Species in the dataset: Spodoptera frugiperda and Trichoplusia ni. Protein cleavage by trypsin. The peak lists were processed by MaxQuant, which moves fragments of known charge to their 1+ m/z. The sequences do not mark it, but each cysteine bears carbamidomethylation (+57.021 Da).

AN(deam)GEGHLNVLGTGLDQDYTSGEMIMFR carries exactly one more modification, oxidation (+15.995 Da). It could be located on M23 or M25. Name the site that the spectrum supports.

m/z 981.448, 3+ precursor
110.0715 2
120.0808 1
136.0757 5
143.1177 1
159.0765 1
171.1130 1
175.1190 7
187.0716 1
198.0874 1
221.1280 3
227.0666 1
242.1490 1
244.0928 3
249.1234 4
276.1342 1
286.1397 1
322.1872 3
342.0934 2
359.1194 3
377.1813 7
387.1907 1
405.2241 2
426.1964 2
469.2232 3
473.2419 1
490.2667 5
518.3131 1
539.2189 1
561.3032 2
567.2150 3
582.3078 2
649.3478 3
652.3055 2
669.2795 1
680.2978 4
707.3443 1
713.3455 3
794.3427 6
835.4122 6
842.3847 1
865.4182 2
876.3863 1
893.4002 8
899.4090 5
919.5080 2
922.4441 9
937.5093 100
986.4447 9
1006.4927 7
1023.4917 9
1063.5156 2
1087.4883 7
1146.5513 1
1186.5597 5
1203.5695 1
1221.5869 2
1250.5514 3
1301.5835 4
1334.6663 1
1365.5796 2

Take y3 at 469.2232 and y4 at 582.3078: this evidence fits M25 and not M23. Assigned site M25: AN(deam)GEGHLNVLGTGLDQDYTSGEMIM(ox)FR.

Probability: 0.95
Fragment annotation: 110.0715 is imm H, 120.0808 is imm F, 136.0757 is imm Y, 159.0765 is a2, 175.1190 is y1, 187.0716 is b2, 227.0666 is b3-NH3, 244.0928 is b3, 286.1397 is int(GLD), 322.1872 is y2, 359.1194 is int(DQD), 405.2241 is y3-CH4SO, 469.2232 is y3, 539.2189 is a6, 567.2150 is b6, 582.3078 is y4, 649.3478 is y5-CH4SO, 652.3055 is a7, 680.2978 is b7, 713.3455 is y5, 794.3427 is b8, 835.4122 is y7-CH4SO, 842.3847 is y6, 876.3863 is b9-NH3, 899.4090 is y7, 922.4441 is y8-CH4SO, 986.4447 is y8, 1006.4927 is b10, 1023.4917 is y9-CH4SO, 1063.5156 is b11, 1087.4883 is y9, 1146.5513 is b12-H2O, 1186.5597 is y10-CH4SO, 1203.5695 is b13-H2O, 1221.5869 is b13, 1250.5514 is y10, 1301.5835 is y11-CH4SO, 1334.6663 is b14, 1365.5796 is y11